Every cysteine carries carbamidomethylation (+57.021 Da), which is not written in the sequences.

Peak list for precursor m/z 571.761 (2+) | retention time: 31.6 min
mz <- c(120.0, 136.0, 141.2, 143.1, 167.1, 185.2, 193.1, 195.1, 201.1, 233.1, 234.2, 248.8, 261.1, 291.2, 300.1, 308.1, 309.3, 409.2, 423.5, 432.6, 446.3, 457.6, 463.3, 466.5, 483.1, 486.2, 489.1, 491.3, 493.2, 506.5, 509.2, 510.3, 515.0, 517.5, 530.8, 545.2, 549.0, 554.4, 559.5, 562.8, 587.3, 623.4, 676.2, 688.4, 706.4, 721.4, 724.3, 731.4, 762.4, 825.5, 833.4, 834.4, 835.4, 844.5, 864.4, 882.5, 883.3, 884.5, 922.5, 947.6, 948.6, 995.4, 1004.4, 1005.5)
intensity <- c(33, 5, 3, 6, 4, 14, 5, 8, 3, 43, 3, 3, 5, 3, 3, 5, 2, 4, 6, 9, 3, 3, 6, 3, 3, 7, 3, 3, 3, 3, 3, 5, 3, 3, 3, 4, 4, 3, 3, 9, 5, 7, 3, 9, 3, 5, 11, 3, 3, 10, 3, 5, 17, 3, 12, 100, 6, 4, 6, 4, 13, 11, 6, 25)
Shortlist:
  FLGTTCYDR[Label:13C(6)15N(4)] [0.99]
Calculated mass: 1141.5102 Da | Explained intensity: 48% | Source protein: U4/U6 small nuclear ribonucleoprotein Prp4 (PRPF4, O43172) | Position in protein: 337-345 | Species: Homo sapiens | Order not shown by the fragments: Y7-D8
Annotated peaks: 136.0 Y immonium, 167.1 y1-H2O, 185.2 y1, 233.1 a2, 261.1 b2, 463.3 y3, 562.8 precursor-H2O^2+, 623.4 y4, 706.4 y5-H2O, 724.3 y5, 825.5 y6, 864.4 y7-H2O, 882.5 y7, 883.3 y7 iso1, 995.4 y8

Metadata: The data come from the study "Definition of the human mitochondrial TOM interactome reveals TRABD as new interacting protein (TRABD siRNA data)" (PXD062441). Sampled organism(s): Homo sapiens. Sample details: strain: HEK293 Flp-In T-REx; material: whole cell lysate; medium: SILAC DMEM high glucose with 10% dialyzed FBS; time: 72 h after siRNA transfection; silac mix: TRABD siRNA versus non-targeting siRNA. Digest: trypsin. Spectra were acquired by HCD fragmentation; the instrument was Orbitrap Ascend. Low-resolution MS/MS; allow 0.5 m/z on fragment masses.